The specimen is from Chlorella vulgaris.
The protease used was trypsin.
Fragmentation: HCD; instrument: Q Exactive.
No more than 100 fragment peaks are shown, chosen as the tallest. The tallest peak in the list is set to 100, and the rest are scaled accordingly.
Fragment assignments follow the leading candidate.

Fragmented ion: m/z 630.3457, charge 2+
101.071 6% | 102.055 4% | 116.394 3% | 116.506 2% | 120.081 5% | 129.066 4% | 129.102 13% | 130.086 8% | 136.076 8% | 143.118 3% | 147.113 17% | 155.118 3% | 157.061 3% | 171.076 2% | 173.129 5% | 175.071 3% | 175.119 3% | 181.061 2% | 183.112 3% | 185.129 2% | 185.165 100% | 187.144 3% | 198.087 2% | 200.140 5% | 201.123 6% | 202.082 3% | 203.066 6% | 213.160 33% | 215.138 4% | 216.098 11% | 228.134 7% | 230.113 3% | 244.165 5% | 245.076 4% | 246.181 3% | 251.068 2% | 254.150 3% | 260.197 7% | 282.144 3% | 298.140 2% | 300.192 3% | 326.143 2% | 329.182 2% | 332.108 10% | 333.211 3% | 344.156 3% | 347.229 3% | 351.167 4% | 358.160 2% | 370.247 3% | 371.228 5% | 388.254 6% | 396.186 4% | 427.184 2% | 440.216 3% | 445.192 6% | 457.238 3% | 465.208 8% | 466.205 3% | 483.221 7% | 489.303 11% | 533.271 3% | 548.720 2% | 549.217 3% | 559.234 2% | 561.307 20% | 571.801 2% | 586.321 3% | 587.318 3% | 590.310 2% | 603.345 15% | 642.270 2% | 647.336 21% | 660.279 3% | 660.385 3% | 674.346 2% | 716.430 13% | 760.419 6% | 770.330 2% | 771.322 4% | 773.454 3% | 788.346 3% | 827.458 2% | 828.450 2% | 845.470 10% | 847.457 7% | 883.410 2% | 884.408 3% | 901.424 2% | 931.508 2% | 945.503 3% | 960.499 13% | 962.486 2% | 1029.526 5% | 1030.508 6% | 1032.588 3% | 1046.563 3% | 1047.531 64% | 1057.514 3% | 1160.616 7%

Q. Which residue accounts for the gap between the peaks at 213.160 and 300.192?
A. The match is serine (S): gap 87.032, residue mass 87.032.

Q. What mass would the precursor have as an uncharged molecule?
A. The value is 1258.677 Da, the product of (m/z − 1.00728) and 2.

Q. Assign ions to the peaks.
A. 101.071 immonium Q, 102.055 immonium E, 129.102 y1-H2O, 130.086 y1-NH3, 147.113 y1, 173.129 int LS-CO, 175.071 int SD-CO, 183.112 int LS-H2O, 185.165 a2, 198.087 int NT-H2O, 200.140 int LN-CO, 201.123 int LS, 203.066 int SD, 213.160 b2, 216.098 int NT, 228.134 int LN, 230.113 int TQ, 245.076 int DE, 260.197 y2, 300.192 b3, 326.143 int NTQ-H2O, 329.182 int LNT, 332.108 int SDE, 344.156 int NTQ, 358.160 int DEL, 370.247 y3-H2O, 371.228 y3-NH3, 388.254 y3, 445.192 int LSDE, 457.238 int LNTQ, 489.303 y4, 571.801 y10-H2O 2+, 586.321 y5-NH3, 603.345 y5, 716.430 y6, 827.458 y7-H2O, 828.450 y7-NH3, 845.470 y7, 960.499 y8, 1029.526 y9-H2O, 1030.508 y9-NH3, 1047.531 y9, 1160.616 y10

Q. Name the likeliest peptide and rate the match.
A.
  VLSDELNTQLK 0.99

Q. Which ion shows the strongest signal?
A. Assignment for m/z 185.165: a2, i.e. the first 2 residues (VL), charge 1+, minus CO.

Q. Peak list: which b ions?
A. b2 and b3.

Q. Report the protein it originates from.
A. ATP synthase subunit alpha (atp1, A0A650ANL6), residues 485 to 495.

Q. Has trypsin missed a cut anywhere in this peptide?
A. It has none.